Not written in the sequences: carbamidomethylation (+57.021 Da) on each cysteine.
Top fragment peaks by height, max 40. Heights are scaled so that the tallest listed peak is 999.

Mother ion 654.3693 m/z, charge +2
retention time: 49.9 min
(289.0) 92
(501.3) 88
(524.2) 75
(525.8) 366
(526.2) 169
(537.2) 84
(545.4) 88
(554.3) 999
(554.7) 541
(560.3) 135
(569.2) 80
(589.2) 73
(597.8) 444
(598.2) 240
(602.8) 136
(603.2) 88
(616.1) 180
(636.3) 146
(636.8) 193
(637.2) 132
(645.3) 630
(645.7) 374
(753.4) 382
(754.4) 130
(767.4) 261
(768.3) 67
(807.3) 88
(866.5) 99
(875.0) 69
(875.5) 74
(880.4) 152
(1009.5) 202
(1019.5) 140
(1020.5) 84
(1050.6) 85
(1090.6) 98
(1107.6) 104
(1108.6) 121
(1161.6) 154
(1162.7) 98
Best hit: LSGPSLHDLVAAK
Probability correct: 99%
Elemental formula: C58H98N16O18
Precursor mass error: -0.3 ppm
Matched intensity: 54%
Bond coverage: 9 of 12
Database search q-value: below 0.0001
Measured neutral mass: 1306.724 Da
Order not fixed by the main ion series: P4-S5, H7-D8, L9-V10
Peak annotations: 289.0 -> y3+ +AAK, 501.3 -> y5+ +LV, 753.4 -> y7+ +HD, 866.5 -> y8+ +L, 1050.6 -> y10+ +PS, 525.8 -> y10++, 1107.6 -> y11+ +G, 554.3 -> y11++, 597.8 -> y12++ +S, 807.3 -> b8+, 1019.5 -> b10+ +LV, 1090.6 -> b11+ +A, 1161.6 -> b12+ +A, 537.2 -> b6-H2O+, 645.3 -> prec-H2O++, 754.4 -> y7+ isotope, 1020.5 -> b10+ isotope, 1162.7 -> b12+ isotope

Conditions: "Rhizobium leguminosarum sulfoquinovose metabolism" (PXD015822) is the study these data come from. The material is from Rhizobium cf. leguminosarum. Sample details: material: whole cell lysate; treatment: sulfoquinovose. Cleaved with trypsin. Instrument: LTQ Orbitrap Elite, CID. The fragment scans are low resolution (about ±0.5 m/z).